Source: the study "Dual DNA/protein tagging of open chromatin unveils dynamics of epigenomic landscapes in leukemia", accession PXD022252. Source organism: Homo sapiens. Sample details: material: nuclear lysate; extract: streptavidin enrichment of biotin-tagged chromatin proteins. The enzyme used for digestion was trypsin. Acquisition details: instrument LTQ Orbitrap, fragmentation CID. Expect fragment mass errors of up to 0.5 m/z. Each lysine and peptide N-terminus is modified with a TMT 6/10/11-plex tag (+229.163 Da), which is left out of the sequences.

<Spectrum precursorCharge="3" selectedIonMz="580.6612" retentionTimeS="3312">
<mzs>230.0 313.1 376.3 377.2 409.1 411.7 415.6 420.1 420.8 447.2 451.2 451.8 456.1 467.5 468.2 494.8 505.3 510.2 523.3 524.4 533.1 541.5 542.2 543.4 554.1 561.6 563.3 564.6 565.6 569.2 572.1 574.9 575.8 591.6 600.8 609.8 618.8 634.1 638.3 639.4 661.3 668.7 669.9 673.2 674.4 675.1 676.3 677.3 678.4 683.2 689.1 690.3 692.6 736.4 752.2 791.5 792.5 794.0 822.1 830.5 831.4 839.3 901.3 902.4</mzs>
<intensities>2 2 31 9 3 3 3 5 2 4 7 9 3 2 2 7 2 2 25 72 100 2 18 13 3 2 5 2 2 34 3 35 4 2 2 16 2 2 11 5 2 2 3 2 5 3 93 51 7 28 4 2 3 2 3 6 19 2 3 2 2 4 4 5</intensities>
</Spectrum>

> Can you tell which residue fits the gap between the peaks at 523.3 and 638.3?
The residue matching the gap of 115.0 is aspartate (D), residue mass 115.0.

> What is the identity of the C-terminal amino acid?
That is lysine (K).

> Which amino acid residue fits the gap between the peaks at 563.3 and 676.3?
Taking the difference yields 113.0, in agreement with leucine or isoleucine (L/I), residue mass 113.1.

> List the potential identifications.
YGLIPGASNDFK
How sure: 99%
Close rivals: none

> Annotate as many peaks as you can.
- y1, 376.3
- y1 13C, 377.2
- b7^2, 451.2
- y2, 523.3
- y8^2, 533.1
- b3, 563.3
- prec-18^3, 574.9
- b10^2, 609.8
- y3, 638.3
- y3 13C, 639.4
- b4, 676.3
- b4 13C, 677.3
- b11^2, 683.2
- b6, 830.5
- y5, 839.3